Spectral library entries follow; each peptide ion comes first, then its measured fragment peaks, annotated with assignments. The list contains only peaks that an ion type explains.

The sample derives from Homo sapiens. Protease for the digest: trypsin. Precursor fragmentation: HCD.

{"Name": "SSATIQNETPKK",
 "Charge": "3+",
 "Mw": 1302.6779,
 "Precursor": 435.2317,
 "mz_values": [129.102,130.086,147.076,147.112,157.061,173.091,175.071,187.143,215.138,226.154,228.097,242.149,275.208,327.202,372.260,413.723,422.729,473.307,479.268,602.345,716.393,826.432,827.422,844.449,957.533],
 "intensity_values": [739,267,837,333,309,93,460,704,175,728,482,108,108,90,999,244,104,364,117,104,672,116,464,311,224],
 "annotation": ["y1-H2O+","y1-NH3+","a2+","y1+","b2-H2O+","int. AT","b2+","int. TI-CO","int. TI","int. PK","b3-H2O+","int. IQ","y2+","int. TPK","y3+","y7-H2O++","y7++","y4+","y8++","y5+","y6+","y7-H2O+","y7-NH3+","y7+","y8+"]}
Confidence: 0.99

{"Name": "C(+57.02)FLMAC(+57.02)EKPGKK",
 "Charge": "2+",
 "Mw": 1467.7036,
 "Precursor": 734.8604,
 "mz_values": [120.081,129.103,133.043,147.113,280.112,283.176,308.106,393.195,421.190,429.283,524.770,552.231,557.377,581.312,581.809,623.266,725.857,726.351,846.452,917.490,1048.528,1161.613],
 "intensity_values": [64,145,112,80,999,86,808,64,790,464,67,62,137,96,105,64,82,139,260,584,534,357],
 "annotation": ["imm. F","y1-H2O+","a1+","y1+","a2+","int. KPG","b2+","a3+","b3+","y4+","y9++","b4+","y5+","y10++","y10++ isotope","b5+","parent-H2O++","parent-NH3++","y7+","y8+","y9+","y10+"]}
Confidence: 0.99

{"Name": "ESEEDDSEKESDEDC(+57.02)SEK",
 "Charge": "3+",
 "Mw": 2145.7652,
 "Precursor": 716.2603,
 "mz_values": [199.071,217.082,328.115,523.219,638.242,678.263,721.789,767.286,779.299,828.295,836.813,882.312,892.324,901.326,957.352,965.849,969.340,1080.392,1098.388],
 "intensity_values": [997,497,198,765,623,307,523,308,880,263,999,546,306,613,236,294,807,212,571],
 "annotation": ["b2-H2O+","b2+","b3-H2O+","y4+","y5+","y11++","y12++","y6+","y13++","y14-NH3++","y14++","y7+","y15-H2O++","y15++","y16-NH3++","y16++","y8+","y9-H2O+","y9+"]}
Confidence: 0.99

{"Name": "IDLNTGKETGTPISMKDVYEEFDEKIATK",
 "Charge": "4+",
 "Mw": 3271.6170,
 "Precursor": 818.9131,
 "mz_values": [120.081,129.102,136.076,147.113,201.124,229.118,248.160,319.198,432.281,476.261,557.291,689.419,715.026,715.360,761.886,762.130,762.383,804.450,814.661,814.913,815.160,951.509,966.967,1015.514,1015.849,1023.516,1053.851,1054.190,1063.531,1072.039,1072.537,1080.551,1112.562,1130.570,1209.607],
 "intensity_values": [426,625,212,215,351,582,200,219,177,277,273,213,658,999,158,261,233,285,323,356,365,334,467,161,330,172,154,331,166,596,861,201,215,426,157],
 "annotation": ["imm. F","y1-H2O+","imm. Y","y1+","a2+","b2+","y2+","y3+","y4+","y8++","b5+","y6+","y18+++","y18+++ isotope","y27++++","y27++++ isotope","y27++++ 2nd isotope","y7+","parent-NH3++++","parent-NH3++++ isotope","parent-NH3++++ 2nd isotope","y8+","y16++","y27+++","y27+++ isotope","y17++","y28+++","y28+++ isotope","y9-NH3+","y18++","y18++ isotope","y9+","b11-H2O+","b11+","y10+"]}
Confidence: 0.99

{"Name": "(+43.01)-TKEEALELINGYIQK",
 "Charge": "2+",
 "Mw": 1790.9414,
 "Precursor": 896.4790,
 "mz_values": [129.102,136.076,147.113,228.135,243.134,256.128,257.160,258.143,259.092,273.155,275.171,330.128,385.171,388.255,402.198,514.215,585.252,608.339,722.382,827.379,835.471,948.548,1077.592,1190.679,1261.718,1390.750,1519.797],
 "intensity_values": [352,255,277,201,224,440,198,387,304,807,383,241,318,349,475,192,256,369,999,214,611,942,962,677,616,391,692],
 "annotation": ["y1-H2O+","imm. Y","y1+","int. IN","int. LE","b2-NH3+","y2-H2O+","y2-NH3+","int. EE","b2+","y2+","int. EEA","b3-NH3+","y3+","b3+","b4-NH3+","b5-NH3+","y5+","y6+","b7-NH3+","y7+","y8+","y9+","y10+","y11+","y12+","y13+"]}
Confidence: 0.95